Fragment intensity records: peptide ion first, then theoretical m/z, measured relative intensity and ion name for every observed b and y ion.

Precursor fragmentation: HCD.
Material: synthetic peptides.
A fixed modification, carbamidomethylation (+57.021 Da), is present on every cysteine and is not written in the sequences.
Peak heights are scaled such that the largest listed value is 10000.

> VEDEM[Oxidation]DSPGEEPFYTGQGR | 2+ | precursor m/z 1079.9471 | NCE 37
175.119[850] (y(1))
229.118[967] (b(2))
232.140[1215] (y(2))
344.145[1572] (b(3))
360.199[602] (y(3))
417.220[2291] (y(4))
473.188[451] (b(4))
518.268[3330] (y(5))
620.223[308] (b(5))
669.310[252] (y(12)++)
681.331[1910] (y(6))
735.250[245] (b(6))
828.400[518] (y(7))
925.453[10000] (y(8))
1054.495[2539] (y(9))
1183.538[649] (y(10))
1240.559[1688] (y(11))
1337.612[7783] (y(12))
1424.644[2070] (y(13))
1539.671[869] (y(14))

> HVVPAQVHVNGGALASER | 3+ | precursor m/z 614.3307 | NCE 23
175.119[156] (y(1))
237.135[4065] (b(2))
336.203[2030] (b(3))
434.743[1881] (b(8)++)
484.277[1542] (b(9)++)
541.299[526] (b(10)++)
555.786[748] (y(11)++)
632.352[428] (b(6))
633.839[185] (b(13)++)
690.381[107] (b(14)++)
725.899[174] (b(15)++)
731.420[694] (b(7))
753.395[5649] (y(15)++)
760.395[772] (y(8))
769.415[412] (b(16)++)
802.929[10000] (y(16)++)
852.463[2255] (y(17)++)
874.438[1727] (y(9))
973.506[912] (y(10))
1110.565[414] (y(11))

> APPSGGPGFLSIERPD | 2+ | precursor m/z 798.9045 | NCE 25
134.045[53] (y(1))
169.097[2817] (b(2))
231.098[475] (y(2))
266.150[290] (b(3))
353.182[486] (b(4))
387.199[416] (y(3))
410.203[434] (b(5))
467.225[841] (b(6))
516.241[330] (y(4))
565.796[118] (y(10)++)
621.299[95] (b(8))
629.325[294] (y(5))
683.859[800] (b(14)++)
714.859[3862] (y(14)++)
716.357[745] (y(6))
732.386[191] (b(15)++)
763.386[10000] (y(15)++)
768.367[377] (b(9))
829.441[604] (y(7))
881.452[421] (b(10))
968.484[158] (b(11))
976.510[94] (y(8))
1033.531[113] (y(9))
1081.568[125] (b(12))
1130.584[829] (y(10))
1187.605[558] (y(11))
1210.610[166] (b(13))
1244.627[560] (y(12))
1331.659[419] (y(13))
1428.712[3391] (y(14))